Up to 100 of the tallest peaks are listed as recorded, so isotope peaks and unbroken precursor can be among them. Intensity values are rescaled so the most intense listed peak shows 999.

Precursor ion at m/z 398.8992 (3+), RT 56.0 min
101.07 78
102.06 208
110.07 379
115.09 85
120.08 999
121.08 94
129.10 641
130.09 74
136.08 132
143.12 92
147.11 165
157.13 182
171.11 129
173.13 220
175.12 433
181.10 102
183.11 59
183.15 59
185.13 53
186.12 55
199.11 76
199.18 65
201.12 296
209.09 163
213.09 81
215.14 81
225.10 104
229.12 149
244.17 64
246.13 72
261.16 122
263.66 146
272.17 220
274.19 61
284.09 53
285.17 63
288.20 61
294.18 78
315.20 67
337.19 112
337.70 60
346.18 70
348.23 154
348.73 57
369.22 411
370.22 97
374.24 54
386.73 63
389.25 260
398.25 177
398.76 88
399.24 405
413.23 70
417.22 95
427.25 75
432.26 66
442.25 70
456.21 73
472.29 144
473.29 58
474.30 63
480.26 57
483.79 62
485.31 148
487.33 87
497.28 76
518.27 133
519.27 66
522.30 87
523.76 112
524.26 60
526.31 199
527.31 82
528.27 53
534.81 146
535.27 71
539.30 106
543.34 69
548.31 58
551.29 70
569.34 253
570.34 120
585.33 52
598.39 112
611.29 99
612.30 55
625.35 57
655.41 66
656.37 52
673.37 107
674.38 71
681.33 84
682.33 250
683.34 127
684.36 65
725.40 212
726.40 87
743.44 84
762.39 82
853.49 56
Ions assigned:
* 101.07 = imm(Q)
* 102.06 = imm(E)
* 175.12 = y1
* 201.12 = a2
* 229.12 = b2
* 272.17 = y2
* 369.22 = y3
* 370.22 = y3 isotope
* 427.25 = y7++
* 480.26 = y4-NH3
* 483.79 = y8++
* 497.28 = y4
* 539.30 = y9-H2O++
* 548.31 = y9++
* 585.33 = b5
* 725.40 = y6
* 726.40 = y6 isotope
* 853.49 = y7
Assignment: VEIKDIQPPR
Confidence: 99%
Runners-up: none
PTMs: none | Molecular formula: C53H91N15O16 | Precursor mass error: -0.9 ppm | Intensity explained: 21% | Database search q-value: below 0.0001 | Order not shown by the fragments: none
Apparently also in the isolation window: VGKFPFTANGR, 3+, precursor 398.55. Ions: y3 346.18, y4 417.22, b4 432.26, y5 518.27, y7 762.39

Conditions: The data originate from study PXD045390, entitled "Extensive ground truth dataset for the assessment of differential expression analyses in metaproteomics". Digestion was done with trypsin. Fragment spectra were generated by HCD and measured on Orbitrap Exploris 480.